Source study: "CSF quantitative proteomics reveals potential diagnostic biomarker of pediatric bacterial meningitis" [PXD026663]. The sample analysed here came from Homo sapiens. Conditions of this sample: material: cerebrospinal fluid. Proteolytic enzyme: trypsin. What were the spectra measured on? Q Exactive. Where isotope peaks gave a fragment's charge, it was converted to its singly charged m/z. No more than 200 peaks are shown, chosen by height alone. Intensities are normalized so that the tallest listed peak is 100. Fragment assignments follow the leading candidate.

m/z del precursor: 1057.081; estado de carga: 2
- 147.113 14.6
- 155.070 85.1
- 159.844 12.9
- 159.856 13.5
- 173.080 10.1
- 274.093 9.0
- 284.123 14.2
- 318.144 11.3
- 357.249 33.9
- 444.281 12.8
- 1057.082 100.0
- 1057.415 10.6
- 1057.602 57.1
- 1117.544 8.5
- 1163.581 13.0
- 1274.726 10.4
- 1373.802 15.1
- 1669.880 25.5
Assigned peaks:
- 147.11: y1+
- 318.14: b3-H2O+
- 357.25: y3+
- 444.28: y4+
- 1057.08: prec++
- 1274.73: y12+
- 1373.80: y13+
- 1669.88: b16+
Best hit: ATYFGSIVLLSPAVIDSPLK, carrying a sodium ion in place of a proton (+21.982 Da) at an undetermined site
Probability: 40%
Alternative assignments: another sequence or form (60%)
Observed mass: 2112.147 Da